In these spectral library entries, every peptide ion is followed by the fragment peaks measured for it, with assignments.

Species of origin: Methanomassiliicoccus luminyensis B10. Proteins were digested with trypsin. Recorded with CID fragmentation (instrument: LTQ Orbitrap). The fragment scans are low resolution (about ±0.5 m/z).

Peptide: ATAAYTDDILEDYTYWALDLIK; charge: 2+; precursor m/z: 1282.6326
488.38=26.4 "y4"
601.47=17.3 "y5"
672.63=56.3 "y6"
791.36=10.3 "b8-H2O"
809.26=8.9 "b8"
833.40=9.8
858.48=99.7 "y7"
859.62=21.1 "y7 isotope"
904.43=31.4 "b9-H2O"
905.55=13.4 "b9-H2O isotope"
922.37=31.4 "b9"
923.34=9.9 "b9 isotope"
982.77=14.0
990.44=13.6
1017.42=39.7 "b10-H2O"
1021.65=44.1 "y8"
1022.50=13.4 "y8 isotope"
1035.38=29.9 "b10"
1038.84=14.1
1122.50=58.9 "y9"
1125.55=11.2 "y18++"
1146.45=37.5 "b11-H2O"
1153.03=24.2
1153.67=8.9
1161.06=17.0 "y19++"
1164.44=31.8 "b11"
1165.77=12.1
1168.08=8.7
1200.61=9.1
1209.59=32.6
1243.41=17.0
1260.26=9.0
1261.24=14.0
1264.48=10.1
1265.18=17.7
1383.39=10.0
1400.64=95.7 "y11"
1401.65=31.4 "y11 isotope"
1424.46=19.6 "b13-H2O"
1425.55=10.5 "b13-H2O isotope"
1442.47=17.2 "b13"
1512.90=8.7
1525.64=17.5 "b14-H2O"
1529.59=95.6 "y12"
1530.71=37.1 "y12 isotope"
1543.41=19.9 "b14"
1642.77=100.0 "y13"
1643.86=64.4 "y13 isotope"
1670.51=10.8
1688.40=25.6
1689.32=22.6
1706.59=50.6 "b15"
1707.40=21.8 "b15 isotope"
1755.74=27.6 "y14"
1756.79=9.6 "y14 isotope"
1870.86=18.6 "y15"
1871.91=11.0 "y15 isotope"
1874.69=27.5 "b16-H2O"
1875.78=15.8 "b16-H2O isotope"
1892.58=43.1 "b16"
1893.72=13.7 "b16 isotope"
1947.19=9.8
1965.04=11.2
1986.54=11.2
Certainty: firm

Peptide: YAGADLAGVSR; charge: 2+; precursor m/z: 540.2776
175.14=3.7 "y1"
201.13=3.6
207.16=29.2 "a2"
235.00=19.9 "b2"
246.23=14.6
262.26=24.1 "y2"
292.12=9.9 "b3"
335.10=11.8 "a4"
361.27=9.6 "y3"
363.36=6.5
418.27=61.1 "y4"
419.41=6.7 "y4 isotope"
423.24=3.1 "y9++"
428.36=4.3
432.15=3.7
440.39=17.5
441.39=15.8
442.37=6.6
458.74=4.0 "y10++"
460.04=9.3
464.48=6.2
478.22=15.1 "b5"
482.25=2.9
489.31=46.4 "y5"
490.35=8.8 "y5 isotope"
499.18=3.0
507.05=5.9
521.19=4.2
522.02=3.4
522.69=15.1
523.31=7.6
531.20=38.5 "precursor-H2O++"
531.90=16.3
573.24=8.9 "b6-H2O"
591.30=17.3 "b6"
592.30=3.6 "b6 isotope"
602.43=26.8 "y6"
603.48=3.9 "y6 isotope"
619.23=4.4
620.28=7.1
621.31=8.2
637.29=3.1
638.29=4.2
639.16=3.9
640.02=3.1
644.34=8.1 "b7-H2O"
654.28=3.5
662.26=27.1 "b7"
663.39=4.5 "b7 isotope"
678.42=3.1
679.13=4.0
687.51=95.7
688.43=4.2
696.12=8.1
717.37=65.6 "y7"
718.43=13.4 "y7 isotope"
719.44=3.6
788.43=13.5 "y8"
800.38=4.7 "b9-H2O"
818.29=20.1 "b9"
819.34=5.4 "b9 isotope"
845.52=100.0 "y9"
846.50=31.4 "y9 isotope"
916.52=7.2 "y10"
Certainty: firm